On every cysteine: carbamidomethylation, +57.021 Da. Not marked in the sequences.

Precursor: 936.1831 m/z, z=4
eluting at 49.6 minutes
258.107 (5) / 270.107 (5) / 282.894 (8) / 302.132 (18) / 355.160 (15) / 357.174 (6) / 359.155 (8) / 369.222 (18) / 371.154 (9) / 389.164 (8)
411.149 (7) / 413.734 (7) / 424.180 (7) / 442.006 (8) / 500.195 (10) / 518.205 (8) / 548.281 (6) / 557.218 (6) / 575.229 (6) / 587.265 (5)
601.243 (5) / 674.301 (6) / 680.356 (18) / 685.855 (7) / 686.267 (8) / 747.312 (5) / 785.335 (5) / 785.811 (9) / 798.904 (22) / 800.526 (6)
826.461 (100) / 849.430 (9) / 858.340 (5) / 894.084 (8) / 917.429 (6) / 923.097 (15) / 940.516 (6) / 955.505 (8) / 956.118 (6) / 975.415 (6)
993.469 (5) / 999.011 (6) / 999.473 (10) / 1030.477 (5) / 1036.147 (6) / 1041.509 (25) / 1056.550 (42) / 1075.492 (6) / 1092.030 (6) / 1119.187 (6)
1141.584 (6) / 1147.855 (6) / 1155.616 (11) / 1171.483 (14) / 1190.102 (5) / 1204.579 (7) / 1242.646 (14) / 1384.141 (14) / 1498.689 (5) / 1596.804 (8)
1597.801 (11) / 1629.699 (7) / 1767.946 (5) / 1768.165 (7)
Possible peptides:
- TAESETQEVSGSESHTPSAETPEQSVTEPPKEEVK: 99%
Formula: C154H245N41O67
Theoretical neutral mass: 3740.7024 Da
Precursor mass error: +0.2 ppm
Intensity explained: 67%
Bonds covered: 17 of 34
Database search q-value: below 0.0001
From protein: Neurobeachin (LRBA, A0A671U6B1)
Precursor neutral mass: 3740.703 Da
Order taken from the database: T1-E3, T6-Q7, G11-H15, P17-E20, P22-E23, P29-K35
Fragment ions:
internal-QE: 258.107
b3: 302.132
internal-PEQ: 355.160
internal-QEV: 357.174
internal-ETQ: 359.155
b4-H2O: 371.154
b4: 389.164
y7²⁺: 413.734
b5-H2O: 500.195
b5: 518.205
b6-H2O: 601.243
internal-PPKEEV: 680.356
y12²⁺: 685.855
b7: 747.312
y14²⁺: 798.904
y7: 826.461
y15²⁺: 849.430
b8-H2O: 858.340
y25³⁺: 894.084
y26³⁺: 923.097
y8: 955.505
y27³⁺: 956.118
b9: 975.415
y19²⁺: 1041.509
y9: 1056.550
y30³⁺: 1075.492
y20²⁺: 1092.030
y10: 1155.616
y11: 1242.646
y26²⁺: 1384.141
y14: 1596.804
y14 iso1: 1597.801

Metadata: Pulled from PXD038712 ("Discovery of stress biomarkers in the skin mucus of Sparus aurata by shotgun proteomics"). The sample comes from Sparus aurata. Recorded for this sample: material: skin mucus; treatment: repeated net-handling. The peptides result from digestion with trypsin. The data come from Q Exactive.